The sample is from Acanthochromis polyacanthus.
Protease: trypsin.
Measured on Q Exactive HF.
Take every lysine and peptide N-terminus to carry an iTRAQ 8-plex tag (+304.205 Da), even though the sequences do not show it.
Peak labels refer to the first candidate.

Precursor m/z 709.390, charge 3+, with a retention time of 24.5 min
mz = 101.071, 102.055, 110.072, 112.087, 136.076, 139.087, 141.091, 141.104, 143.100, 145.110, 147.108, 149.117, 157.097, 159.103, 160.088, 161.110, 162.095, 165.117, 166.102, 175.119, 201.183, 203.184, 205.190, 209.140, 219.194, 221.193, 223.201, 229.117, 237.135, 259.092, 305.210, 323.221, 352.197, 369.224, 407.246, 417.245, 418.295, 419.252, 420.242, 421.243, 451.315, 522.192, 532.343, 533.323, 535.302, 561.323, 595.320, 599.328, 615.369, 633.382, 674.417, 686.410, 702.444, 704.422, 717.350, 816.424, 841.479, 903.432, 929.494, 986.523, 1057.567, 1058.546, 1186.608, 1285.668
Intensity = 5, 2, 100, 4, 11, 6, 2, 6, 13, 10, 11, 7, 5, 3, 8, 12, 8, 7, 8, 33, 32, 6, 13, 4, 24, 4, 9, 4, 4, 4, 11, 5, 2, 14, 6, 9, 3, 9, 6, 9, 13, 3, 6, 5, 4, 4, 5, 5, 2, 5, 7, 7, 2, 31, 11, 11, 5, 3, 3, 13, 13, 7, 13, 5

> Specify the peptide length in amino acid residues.
It has 17 residues.

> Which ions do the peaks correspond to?
175.119 = y1 | 417.245 = y3 | 717.350 = y6 | 816.424 = y7 | 929.494 = y8 | 986.523 = y9 | 1057.567 = y10 | 1186.608 = y11 | 1285.668 = y12 | 419.252 = b1 | 532.343 = b2 | 633.382 = b3 | 704.422 = b4 | 841.479 = b5 | 421.243 = b5^2 | 535.302 = b7^2 | 599.328 = b9^2 | 615.369 = b3-H2O | 686.410 = b4-H2O | 157.097 = internal-VG | 209.140 = internal-HV-CO | 229.117 = internal-VE | 237.135 = internal-HV | 101.071 = imm. Q | 102.055 = imm. E | 110.072 = imm. H | 112.087 = imm. R-NH3 | 305.210 = whole tag

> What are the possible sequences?
NLTAHVEAGIVGQDLER
Reliability: high, 99%
Next best: none